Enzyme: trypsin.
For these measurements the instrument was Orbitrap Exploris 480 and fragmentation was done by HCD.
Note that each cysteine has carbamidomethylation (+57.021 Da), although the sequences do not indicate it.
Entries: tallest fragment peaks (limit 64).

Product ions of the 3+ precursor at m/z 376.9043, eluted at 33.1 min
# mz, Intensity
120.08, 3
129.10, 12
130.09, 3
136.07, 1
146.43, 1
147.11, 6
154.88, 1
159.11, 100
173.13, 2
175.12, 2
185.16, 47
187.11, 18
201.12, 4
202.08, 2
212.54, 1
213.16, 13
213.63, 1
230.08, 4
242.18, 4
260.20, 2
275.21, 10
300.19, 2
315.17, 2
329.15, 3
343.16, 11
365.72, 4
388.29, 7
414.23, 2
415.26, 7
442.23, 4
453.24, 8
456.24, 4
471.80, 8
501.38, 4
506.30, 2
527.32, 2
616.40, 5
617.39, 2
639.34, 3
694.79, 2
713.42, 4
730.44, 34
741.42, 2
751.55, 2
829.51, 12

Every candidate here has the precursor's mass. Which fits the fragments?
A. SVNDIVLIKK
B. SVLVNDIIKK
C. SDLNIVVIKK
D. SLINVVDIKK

Answer: B

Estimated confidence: confident
Assigned peaks:
- 159.11: a2
- 185.16: VL-CO internal
- 730.44: y6
- 187.11: b2
- 213.16: VL internal
- 129.10: y1-H2O
- 829.51: y7
- 343.16: NDI internal
- 275.21: y2
- 471.80: y8(2+)
- 388.29: y3
- 415.26: y7(2+)
- 147.11: y1
- 616.40: y5
- 442.23: LVND internal
- 501.38: y4
- 230.08: ND internal
- 713.42: y6-NH3
- 242.18: IK internal
- 456.24: NDII internal
- 365.72: y6(2+)
- 329.15: VND internal
- 130.09: y1-NH3
- 300.19: b3
- 202.08: ND-CO internal
- 741.42: b7